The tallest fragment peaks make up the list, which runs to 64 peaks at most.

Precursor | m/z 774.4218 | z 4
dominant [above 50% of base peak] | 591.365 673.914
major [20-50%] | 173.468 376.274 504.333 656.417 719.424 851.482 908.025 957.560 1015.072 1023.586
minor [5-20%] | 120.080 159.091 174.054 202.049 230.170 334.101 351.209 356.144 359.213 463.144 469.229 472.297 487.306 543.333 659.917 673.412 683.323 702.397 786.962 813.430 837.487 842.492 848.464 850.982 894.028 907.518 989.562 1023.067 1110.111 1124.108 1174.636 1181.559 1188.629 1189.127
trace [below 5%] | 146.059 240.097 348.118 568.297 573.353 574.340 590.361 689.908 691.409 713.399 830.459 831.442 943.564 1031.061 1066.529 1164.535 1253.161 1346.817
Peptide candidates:
1. [TMT6plex]-EIALWFK[TMT6plex]PEELVDW[Dioxidation]EQSQK[TMT6plex] - 90%
Mods: a TMT 6/10/11-plex tag on the N-terminus, a TMT 6/10/11-plex tag on K7, dioxidation on W14 and a TMT 6/10/11-plex tag on K19; Formula: C135[13C]12H223N28[15N]3O41; Calculated monoisotopic mass: 3093.6631 Da; Matched intensity: 80%; Source protein: Nucleoside diphosphate kinase (CTHT_0064950, G0SG41); Position in protein: 129-147; Species: Chaetomium thermophilum; Precursor neutral mass: 3093.658 Da; Residues whose order the peaks leave open: P8-E9
Explained peaks:
376.274,y1
504.333,y2
591.365,y3
719.424,y4
848.464,y5
1066.529,y6
1181.559,y7
359.213,b1
472.297,b2
543.333,b3
656.417,b4
842.492,b5
989.562,b6
1346.817,b7
673.914,b7²⁺
786.962,b9²⁺
851.482,b10²⁺
908.025,b11²⁺
957.560,b12²⁺
1015.072,b13²⁺
1124.108,b14²⁺
1188.629,b15²⁺
487.306,y2-NH3
573.353,y3-H2O
574.340,y3-NH3
702.397,y4-NH3
351.209,y4-H2O²⁺
830.459,y5-H2O
831.442,y5-NH3
1164.535,y7-NH3
334.101,DW[Dioxidation] internal
348.118,W[Dioxidation]E internal
356.144,PEE internal
463.144,DW[Dioxidation]E internal
469.229,PEEL internal
568.297,PEELV internal
683.323,PEELVD internal
691.409,WFK[TMT6plex] internal
713.399,K[TMT6plex]PEE internal
120.080,Imm-F
159.091,Imm-W
230.170,whole tag
1189.127,b15²⁺ M+1

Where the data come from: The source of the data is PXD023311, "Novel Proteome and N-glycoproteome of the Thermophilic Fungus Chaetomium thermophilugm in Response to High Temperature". The sample under study is from Thermochaetoides thermophila. Proteins were cut into peptides with trypsin. Spectra were acquired by HCD fragmentation; the instrument was Q Exactive Plus.